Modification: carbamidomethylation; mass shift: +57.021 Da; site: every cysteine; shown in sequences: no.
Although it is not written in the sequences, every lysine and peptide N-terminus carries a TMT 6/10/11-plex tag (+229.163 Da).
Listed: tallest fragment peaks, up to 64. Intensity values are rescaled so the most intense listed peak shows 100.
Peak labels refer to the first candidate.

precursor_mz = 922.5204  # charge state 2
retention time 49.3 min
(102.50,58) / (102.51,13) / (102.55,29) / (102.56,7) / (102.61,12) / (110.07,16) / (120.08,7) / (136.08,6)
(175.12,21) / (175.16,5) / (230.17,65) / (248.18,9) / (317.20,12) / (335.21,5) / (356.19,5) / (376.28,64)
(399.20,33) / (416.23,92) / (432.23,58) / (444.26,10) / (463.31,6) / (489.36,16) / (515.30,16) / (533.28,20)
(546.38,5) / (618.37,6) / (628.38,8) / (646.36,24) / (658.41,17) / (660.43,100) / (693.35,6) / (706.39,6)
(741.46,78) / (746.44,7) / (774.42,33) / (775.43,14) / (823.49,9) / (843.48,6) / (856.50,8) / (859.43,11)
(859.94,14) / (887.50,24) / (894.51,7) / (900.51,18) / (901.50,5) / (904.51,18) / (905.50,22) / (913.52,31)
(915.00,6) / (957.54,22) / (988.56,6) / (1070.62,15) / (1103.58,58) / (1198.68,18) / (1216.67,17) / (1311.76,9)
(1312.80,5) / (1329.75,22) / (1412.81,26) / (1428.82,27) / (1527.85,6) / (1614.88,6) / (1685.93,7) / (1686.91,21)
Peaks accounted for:
175.12,y1 +R
416.23,y4 +PGS
515.30,y5 +V
628.38,y6 +L
741.46,y7 +L
856.50,y8 +D
957.54,y9 +T
1070.62,y10 +I
1198.68,y11 +Q
1311.76,y12 +L
1412.81,y13 +T
1527.85,y14 +D
317.20,b1 +S
432.23,b2 +D
533.28,b3 +T
646.36,b4 +L
774.42,b5 +Q
887.50,b6 +I
988.56,b7 +T
1103.58,b8 +D
1216.67,b9 +L
1329.75,b10 +L
1428.82,b11 +V
399.20,y4-NH3
913.52,precursor-H2O^2+
230.17,intact tag
Proposed peptide: SDTLQITDLLVPGSR (confidence 99%)
Modified residues: only the fixed ones
Molecular formula: C77[13C]4H139N20[15N]O27
Calculated mass: 1843.0254 Da
Precursor mass error: +0.5 ppm
Explained intensity: 56%
Bonds covered: 12 of 14
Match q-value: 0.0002
Measured neutral mass: 1843.026 Da
Order not shown by the fragments: P12-S14

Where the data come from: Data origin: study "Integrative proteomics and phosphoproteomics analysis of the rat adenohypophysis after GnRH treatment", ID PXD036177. This sample is of Rattus norvegicus origin. Sample details: material: adenohypophysis; multiplexed conditions: negative control and GnRH (gonadorelin) treated. Enzyme used for proteolysis: trypsin. Tandem mass spectra were obtained on Q Exactive HF by means of HCD fragmentation.